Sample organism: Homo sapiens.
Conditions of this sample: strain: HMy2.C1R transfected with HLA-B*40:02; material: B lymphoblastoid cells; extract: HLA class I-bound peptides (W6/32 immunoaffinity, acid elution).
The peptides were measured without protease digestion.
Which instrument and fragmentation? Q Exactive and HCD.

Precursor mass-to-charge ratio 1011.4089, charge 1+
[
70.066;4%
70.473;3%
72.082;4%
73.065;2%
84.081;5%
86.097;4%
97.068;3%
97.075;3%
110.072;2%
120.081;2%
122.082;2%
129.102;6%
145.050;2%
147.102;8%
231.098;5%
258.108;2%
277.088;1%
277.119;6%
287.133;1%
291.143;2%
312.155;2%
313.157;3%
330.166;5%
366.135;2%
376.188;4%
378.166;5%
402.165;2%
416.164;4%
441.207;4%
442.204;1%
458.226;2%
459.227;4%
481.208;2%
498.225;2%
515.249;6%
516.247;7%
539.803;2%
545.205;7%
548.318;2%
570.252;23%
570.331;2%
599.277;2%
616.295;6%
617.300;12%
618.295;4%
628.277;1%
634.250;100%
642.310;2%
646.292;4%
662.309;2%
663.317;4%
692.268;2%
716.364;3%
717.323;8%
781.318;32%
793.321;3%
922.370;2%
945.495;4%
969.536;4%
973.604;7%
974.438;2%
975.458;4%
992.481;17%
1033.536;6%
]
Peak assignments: 70.066 immonium P, 120.081 immonium F, 231.098 b2, 277.088 M[Oxidation]E internal, 277.119 EF internal, 366.135 y3, 378.166 b3, 416.164 PGGGM[Oxidation] internal, 545.205 PGGGM[Oxidation]E internal, 570.252 y7-CH4SO, 628.277 b7-H2O, 634.250 y7, 646.292 b7, 717.323 y8-CH4SO, 781.318 y8, 793.321 b8, 922.370 b9
Proposed peptide: TEFPGGGM[Oxidation]EA
Confidence in the match: 99%
Competing matches: none in contention
Modified residues: oxidation on M8; Formula: C42H62N10O17S; Error: +0.1 ppm; Explained intensity: 54%; Species: Homo sapiens; Precursor neutral mass: 1010.402 Da